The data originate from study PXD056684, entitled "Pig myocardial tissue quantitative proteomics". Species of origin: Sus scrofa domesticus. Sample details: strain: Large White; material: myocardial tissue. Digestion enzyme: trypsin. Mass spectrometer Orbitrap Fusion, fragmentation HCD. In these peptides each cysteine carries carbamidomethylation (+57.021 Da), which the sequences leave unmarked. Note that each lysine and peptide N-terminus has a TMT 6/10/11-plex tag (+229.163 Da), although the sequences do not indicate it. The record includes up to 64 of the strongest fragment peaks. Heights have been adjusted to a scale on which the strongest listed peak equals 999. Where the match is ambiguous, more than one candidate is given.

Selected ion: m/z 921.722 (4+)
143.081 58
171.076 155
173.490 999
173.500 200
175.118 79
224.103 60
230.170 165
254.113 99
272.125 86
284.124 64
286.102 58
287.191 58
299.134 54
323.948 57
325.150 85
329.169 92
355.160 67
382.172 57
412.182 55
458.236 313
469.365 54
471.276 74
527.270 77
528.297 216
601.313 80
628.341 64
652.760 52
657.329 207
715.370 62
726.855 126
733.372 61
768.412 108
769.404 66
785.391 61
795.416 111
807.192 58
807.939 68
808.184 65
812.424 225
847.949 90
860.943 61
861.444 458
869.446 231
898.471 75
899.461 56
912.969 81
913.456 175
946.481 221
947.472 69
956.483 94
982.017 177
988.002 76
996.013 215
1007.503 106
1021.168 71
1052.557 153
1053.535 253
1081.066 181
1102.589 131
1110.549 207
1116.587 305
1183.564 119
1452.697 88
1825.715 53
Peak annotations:
b14^2	861.444
y4	458.236
b20^2	1116.587
y11	1053.535
y9	869.446
y8	812.424
b16^2	946.481
b4	528.297
b17^2	996.013
y12	1110.549
b19^2	1081.066
cleaved tag	230.170
internal P(+15.99)G	171.076
b18^2	1052.557
y16^2	726.855
b7	795.416
b12^2	768.412
b9	1007.503
internal P(+15.99)GT-18	254.113
y10	956.483
y16	1452.697
internal P(+15.99)GT	272.125
internal GPP(+15.99)G	325.150
y1	175.118
y11^2	527.270
b3	471.276
internal SGPP(+15.99)	355.160
y6	628.341
internal PGE	284.124
y7	715.370
internal P(+15.99)G-28	143.081
b1	287.191
internal GAP(+15.99)G	299.134
Likeliest peptide: GPSGPP(+15.99)GPDGNKGEP(+15.99)GVLGAP(+15.99)GTAGPSGPSGLPGER
ID confidence: medium